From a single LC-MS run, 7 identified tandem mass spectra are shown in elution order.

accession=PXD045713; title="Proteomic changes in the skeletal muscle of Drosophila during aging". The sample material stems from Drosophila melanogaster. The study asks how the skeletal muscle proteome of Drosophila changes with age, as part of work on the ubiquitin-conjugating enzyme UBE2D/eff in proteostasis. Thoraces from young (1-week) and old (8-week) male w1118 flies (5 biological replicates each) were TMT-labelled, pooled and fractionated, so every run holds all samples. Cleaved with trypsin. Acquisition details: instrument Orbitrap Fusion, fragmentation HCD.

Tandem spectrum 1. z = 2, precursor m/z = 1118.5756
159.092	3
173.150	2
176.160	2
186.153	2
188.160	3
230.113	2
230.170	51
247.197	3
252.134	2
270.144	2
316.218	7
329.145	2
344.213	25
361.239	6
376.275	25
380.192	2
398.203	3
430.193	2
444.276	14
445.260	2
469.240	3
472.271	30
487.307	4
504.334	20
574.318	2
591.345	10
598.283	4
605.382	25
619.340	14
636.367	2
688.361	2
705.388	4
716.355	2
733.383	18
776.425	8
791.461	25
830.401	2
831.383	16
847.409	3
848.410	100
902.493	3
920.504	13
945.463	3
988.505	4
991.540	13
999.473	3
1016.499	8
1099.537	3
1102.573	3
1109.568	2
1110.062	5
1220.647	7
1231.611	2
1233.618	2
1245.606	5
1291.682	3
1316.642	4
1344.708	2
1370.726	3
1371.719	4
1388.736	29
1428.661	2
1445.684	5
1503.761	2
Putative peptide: [+229.1629]-NQFNDPATQAEWTQK[+229.1629] (confident, 99%)
Error: +1.8 ppm | Precursor neutral mass: 2235.137 Da
Interpreted peaks:
376.28 y1
504.33 y2
605.38 y3
791.46 y4
920.50 y5
991.54 y6
1220.65 y8
1291.68 y9
1388.74 y10
1503.76 y11
344.21 b1
472.27 b2
619.34 b3
733.38 b4
848.41 b5
945.46 b6
1016.50 b7
1245.61 b9
1316.64 b10
1445.68 b11
487.31 y2-NH3
902.49 y5-H2O
1102.57 y7-NH3
1370.73 y10-H2O
1371.72 y10-NH3
716.36 b4-NH3
830.40 b5-H2O
831.38 b5-NH3
999.47 b7-NH3
1099.54 b8-H2O
1428.66 b11-NH3
316.22 a1
444.28 a2
591.35 a3
705.39 a4
988.51 a7
1109.57 precursor-H2O²⁺
1110.06 precursor-NH3²⁺
230.11 internal TQ
252.13 internal PAT-H2O
270.14 internal PAT
329.15 internal QAE
398.20 internal PATQ
430.19 internal TQAE
469.24 internal PATQA
598.28 internal PATQAE
159.09 imm(W)
230.17 tag ion

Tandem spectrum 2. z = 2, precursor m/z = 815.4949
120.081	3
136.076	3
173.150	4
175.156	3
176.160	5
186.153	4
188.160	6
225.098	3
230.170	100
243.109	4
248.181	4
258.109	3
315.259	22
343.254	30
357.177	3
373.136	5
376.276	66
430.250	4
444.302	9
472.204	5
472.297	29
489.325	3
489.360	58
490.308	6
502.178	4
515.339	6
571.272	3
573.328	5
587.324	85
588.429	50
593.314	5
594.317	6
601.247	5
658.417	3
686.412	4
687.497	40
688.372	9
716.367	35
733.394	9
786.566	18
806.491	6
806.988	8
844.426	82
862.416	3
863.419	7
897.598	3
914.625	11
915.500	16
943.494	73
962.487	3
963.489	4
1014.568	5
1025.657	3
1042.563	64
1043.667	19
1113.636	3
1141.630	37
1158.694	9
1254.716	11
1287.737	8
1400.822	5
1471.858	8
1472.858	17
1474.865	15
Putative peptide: [+229.1629]-LEDEQVVVLK[+229.1629] (confident, 99%)
Error: -0.1 ppm | Precursor neutral mass: 1628.975 Da
Interpreted peaks:
376.28 y1
489.36 y2
588.43 y3
687.50 y4
786.57 y5
914.63 y6
1043.67 y7
1158.69 y8
1287.74 y9
343.25 b1
472.30 b2
587.32 b3
716.37 b4
844.43 b5
943.49 b6
1042.56 b7
1141.63 b8
1254.72 b9
897.60 y6-NH3
1025.66 y7-H2O
315.26 a1
444.30 a2
688.37 a4
915.50 a6
1014.57 a7
1113.64 a8
806.49 precursor-H2O²⁺
806.99 precursor-NH3²⁺
258.11 internal EQ
357.18 internal EQV
373.14 internal DEQ
472.20 internal DEQV
502.18 internal EDEQ
230.17 tag ion

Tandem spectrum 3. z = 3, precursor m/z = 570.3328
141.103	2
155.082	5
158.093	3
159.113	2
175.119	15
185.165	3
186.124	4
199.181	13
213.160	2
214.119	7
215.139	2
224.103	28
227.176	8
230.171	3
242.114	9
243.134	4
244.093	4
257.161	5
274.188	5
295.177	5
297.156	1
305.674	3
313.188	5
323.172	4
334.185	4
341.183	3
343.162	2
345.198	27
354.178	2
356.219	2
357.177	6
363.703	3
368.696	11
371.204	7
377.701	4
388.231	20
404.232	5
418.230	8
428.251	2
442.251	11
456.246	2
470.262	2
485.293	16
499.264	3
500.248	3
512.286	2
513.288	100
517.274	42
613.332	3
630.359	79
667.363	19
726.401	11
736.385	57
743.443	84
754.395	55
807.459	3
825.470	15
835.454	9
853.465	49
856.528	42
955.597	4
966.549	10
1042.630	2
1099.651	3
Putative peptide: [+229.1629]-DPAPGSVILLENVR (confident, 99%)
Error: +2.5 ppm | Precursor neutral mass: 1707.977 Da
Interpreted peaks:
175.12 y1
274.19 y2
388.23 y3
517.27 y4
630.36 y5
743.44 y6
856.53 y7
955.60 y8
1042.63 y9
1099.65 y10
345.20 b1
442.25 b2
513.29 b3
667.36 b5
754.40 b6
853.47 b7
966.55 b8
158.09 y1-NH3
257.16 y2-NH3
371.20 y3-NH3
499.26 y4-H2O
500.25 y4-NH3
613.33 y5-NH3
736.39 b6-H2O
835.45 b7-H2O
485.29 a3
726.40 a6
825.47 a7
155.08 internal PG
185.17 internal VI-CO
186.12 internal NV-CO
199.18 internal IL-CO
213.16 internal VI
214.12 internal NV
215.14 internal LE-CO
224.10 internal PGS-H2O
227.18 internal IL
242.11 internal PGS
243.13 internal LE
244.09 internal EN
323.17 internal PAPG
341.18 internal PGSV
343.16 internal ENV
356.22 internal LLE
357.18 internal LEN
456.25 internal LENV
470.26 internal LLEN
230.17 tag ion

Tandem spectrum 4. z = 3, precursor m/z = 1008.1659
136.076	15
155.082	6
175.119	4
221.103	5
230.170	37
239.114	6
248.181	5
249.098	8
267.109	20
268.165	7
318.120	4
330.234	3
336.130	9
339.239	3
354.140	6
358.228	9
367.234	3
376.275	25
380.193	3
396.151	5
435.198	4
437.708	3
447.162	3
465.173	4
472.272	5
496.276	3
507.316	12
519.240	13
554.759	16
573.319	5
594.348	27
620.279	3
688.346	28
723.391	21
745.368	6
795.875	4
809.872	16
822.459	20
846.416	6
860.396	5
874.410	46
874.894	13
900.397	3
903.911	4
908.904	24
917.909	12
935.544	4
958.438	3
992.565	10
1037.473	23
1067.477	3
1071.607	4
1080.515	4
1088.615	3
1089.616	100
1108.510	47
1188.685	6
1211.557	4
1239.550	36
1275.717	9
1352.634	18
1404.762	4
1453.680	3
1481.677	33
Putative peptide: [+229.1629]-QNTDGEYAMLEHESVPGIVESMK[+229.1629] (confident, 99%)
Error: -2.3 ppm | Precursor neutral mass: 3021.476 Da
Interpreted peaks:
376.28 y1
507.32 y2
594.35 y3
723.39 y4
822.46 y5
935.54 y6
992.57 y7
1089.62 y8
1188.69 y9
1275.72 y10
1404.76 y11
358.23 b1
472.27 b2
573.32 b3
688.35 b4
745.37 b5
874.41 b6
1037.47 b7
1108.51 b8
1239.55 b9
1352.63 b10
1481.68 b11
809.87 b12²⁺
917.91 b14²⁺
1071.61 y8-H2O
908.90 b14-H2O²⁺
958.44 b15-H2O²⁺
330.23 a1
846.42 a6
1080.52 a8
1211.56 a9
1453.68 a11
155.08 internal PG
239.11 internal EH-CO
249.10 internal EH-H2O
267.11 internal EH
268.17 internal PGI
336.13 internal HES-H2O
354.14 internal HES
367.23 internal VPGI
380.19 internal LEH
396.15 internal EHE
496.28 internal PGIVE
136.08 imm(Y)
230.17 tag ion

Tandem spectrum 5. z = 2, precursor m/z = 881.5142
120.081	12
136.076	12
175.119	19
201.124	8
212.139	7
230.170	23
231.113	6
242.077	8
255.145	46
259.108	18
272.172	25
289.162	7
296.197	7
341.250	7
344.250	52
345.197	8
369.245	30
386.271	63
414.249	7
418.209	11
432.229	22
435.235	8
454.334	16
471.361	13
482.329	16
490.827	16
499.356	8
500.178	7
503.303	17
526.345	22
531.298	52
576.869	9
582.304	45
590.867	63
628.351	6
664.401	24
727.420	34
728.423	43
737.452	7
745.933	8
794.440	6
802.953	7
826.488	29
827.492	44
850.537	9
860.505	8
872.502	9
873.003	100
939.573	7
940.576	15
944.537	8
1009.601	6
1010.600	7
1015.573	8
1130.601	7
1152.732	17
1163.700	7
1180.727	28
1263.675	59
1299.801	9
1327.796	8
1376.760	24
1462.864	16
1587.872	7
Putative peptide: [+229.1629]-RIPASILAEFYPR (confident, 99%)
Error: -0.1 ppm | Precursor neutral mass: 1761.014 Da
Interpreted peaks:
175.12 y1
272.17 y2
435.24 y3
582.30 y4
1263.68 y11
1376.76 y12
386.27 b1
499.36 b2
490.83 b7²⁺
526.35 b8²⁺
1180.73 b9
590.87 b9²⁺
1327.80 b10
664.40 b10²⁺
745.93 b11²⁺
255.15 y2-NH3
418.21 y3-NH3
482.33 b2-NH3
737.45 b5-NH3
850.54 b6-NH3
1163.70 b9-NH3
471.36 a2
1152.73 a9
1299.80 a10
872.50 precursor-H2O²⁺
873.00 precursor-NH3²⁺
201.12 internal SI
120.08 imm(F)
136.08 imm(Y)
230.17 tag ion

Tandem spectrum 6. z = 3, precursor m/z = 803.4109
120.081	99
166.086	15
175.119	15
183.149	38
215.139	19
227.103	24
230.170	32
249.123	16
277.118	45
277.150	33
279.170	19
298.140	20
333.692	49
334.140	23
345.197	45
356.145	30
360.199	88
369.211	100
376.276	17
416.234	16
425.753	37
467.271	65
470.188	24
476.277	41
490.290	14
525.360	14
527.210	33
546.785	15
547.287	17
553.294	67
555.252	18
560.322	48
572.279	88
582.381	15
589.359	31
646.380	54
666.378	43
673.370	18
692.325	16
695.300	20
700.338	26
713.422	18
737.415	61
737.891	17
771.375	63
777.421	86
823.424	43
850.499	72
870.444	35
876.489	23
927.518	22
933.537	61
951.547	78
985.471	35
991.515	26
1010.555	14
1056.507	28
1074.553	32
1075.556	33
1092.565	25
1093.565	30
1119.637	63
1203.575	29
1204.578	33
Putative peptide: [+229.1629]-M[+15.9949]LVGMVDTIFADVAQPDQGR (confident, 99%)
Error: +1.3 ppm | Precursor neutral mass: 2407.211 Da
Interpreted peaks:
175.12 y1
360.20 y3
572.28 y5
700.34 y6
771.38 y7
870.44 y8
985.47 y9
1056.51 y10
1203.58 y11
490.29 b2
589.36 b3
646.38 b4
777.42 b5
876.49 b6
991.52 b7
1092.57 b8
555.25 y5-NH3
525.36 b3-CH4SO
582.38 b4-CH4SO
713.42 b5-CH4SO
927.52 b7-CH4SO
1074.55 b8-H2O
334.14 internal FAD
120.08 imm(F)
230.17 tag ion
1075.56 b8-H2O isotope
1093.57 b8 isotope
1204.58 y11 isotope

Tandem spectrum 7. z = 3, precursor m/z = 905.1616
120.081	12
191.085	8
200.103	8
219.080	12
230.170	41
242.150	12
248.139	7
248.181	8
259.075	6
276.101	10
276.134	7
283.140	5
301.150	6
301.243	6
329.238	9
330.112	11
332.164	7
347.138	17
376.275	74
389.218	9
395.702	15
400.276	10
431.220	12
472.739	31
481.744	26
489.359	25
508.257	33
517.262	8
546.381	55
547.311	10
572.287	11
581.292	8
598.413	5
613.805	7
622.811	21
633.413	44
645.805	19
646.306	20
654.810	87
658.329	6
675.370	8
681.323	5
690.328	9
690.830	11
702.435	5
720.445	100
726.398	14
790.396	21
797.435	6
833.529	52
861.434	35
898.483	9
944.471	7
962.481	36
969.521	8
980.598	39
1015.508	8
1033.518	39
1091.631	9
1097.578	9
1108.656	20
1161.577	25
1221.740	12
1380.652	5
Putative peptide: [+229.1629]-VAM[+15.9949]QDATAQM[+15.9949]ALLQFISSGLK[+229.1629] (confident, 99%)
Error: +1.2 ppm | Precursor neutral mass: 2712.463 Da
Interpreted peaks:
376.28 y1
489.36 y2
546.38 y3
633.41 y4
720.45 y5
833.53 y6
980.60 y7
1108.66 y8
1221.74 y9
329.24 b1
400.28 b2
547.31 b3
675.37 b4
790.40 b5
861.43 b6
962.48 b7
1033.52 b8
1161.58 b9
702.44 y5-H2O
1091.63 y8-NH3
726.40 b5-CH4SO
797.44 b6-CH4SO
898.48 b7-CH4SO
944.47 b7-H2O
969.52 b8-CH4SO
1015.51 b8-H2O
1097.58 b9-CH4SO
301.24 a1
191.09 internal AM[+15.9949]-CO
200.10 internal AQ
219.08 internal AM[+15.9949]
242.15 internal LQ
248.14 internal QF-CO
276.10 internal M[+15.9949]Q
276.13 internal QF
283.14 internal TAQ-H2O
301.15 internal TAQ
332.16 internal M[+15.9949]AL
347.14 internal AM[+15.9949]Q
389.22 internal LQF
120.08 imm(F)
230.17 tag ion